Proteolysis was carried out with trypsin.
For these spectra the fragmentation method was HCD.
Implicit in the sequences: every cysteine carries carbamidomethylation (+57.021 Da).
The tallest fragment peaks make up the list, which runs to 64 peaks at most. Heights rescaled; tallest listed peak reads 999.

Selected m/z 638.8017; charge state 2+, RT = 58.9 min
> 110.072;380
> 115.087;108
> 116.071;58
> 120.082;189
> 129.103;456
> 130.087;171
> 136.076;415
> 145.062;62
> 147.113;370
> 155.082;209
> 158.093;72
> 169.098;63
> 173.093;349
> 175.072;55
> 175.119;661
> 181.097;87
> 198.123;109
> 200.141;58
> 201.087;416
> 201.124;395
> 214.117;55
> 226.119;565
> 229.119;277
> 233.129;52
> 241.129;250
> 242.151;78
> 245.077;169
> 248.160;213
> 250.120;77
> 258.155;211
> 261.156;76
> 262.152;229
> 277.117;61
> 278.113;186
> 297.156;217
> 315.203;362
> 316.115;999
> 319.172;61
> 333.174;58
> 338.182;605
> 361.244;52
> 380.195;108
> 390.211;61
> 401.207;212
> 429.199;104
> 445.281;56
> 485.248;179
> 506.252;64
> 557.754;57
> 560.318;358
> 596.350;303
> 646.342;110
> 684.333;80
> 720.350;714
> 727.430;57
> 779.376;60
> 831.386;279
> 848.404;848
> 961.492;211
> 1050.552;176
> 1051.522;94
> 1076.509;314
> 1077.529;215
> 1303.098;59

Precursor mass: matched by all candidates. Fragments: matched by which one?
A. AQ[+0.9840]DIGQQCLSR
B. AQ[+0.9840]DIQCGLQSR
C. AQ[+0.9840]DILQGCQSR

B, which is AQ[+0.9840]DIQCGLQSR. Matching b and y ions: 8 for A, 11 for B and 9 for C.

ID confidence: high, 99%
Peak annotations:
| m/z | ion |
|---|---|
| 316.115 | b3 |
| 848.404 | y7 |
| 720.350 | y6 |
| 175.119 | y1 |
| 201.087 | b2 |
| 560.318 | y5 |
| 173.093 | a2 |
| 1076.509 | y9 |
| 831.386 | y7-NH3 |
| 262.152 | y2 |
| 401.207 | a4 |
| 961.492 | y8 |
| 429.199 | b4 |
| 158.093 | y1-NH3 |
| 390.211 | y3 |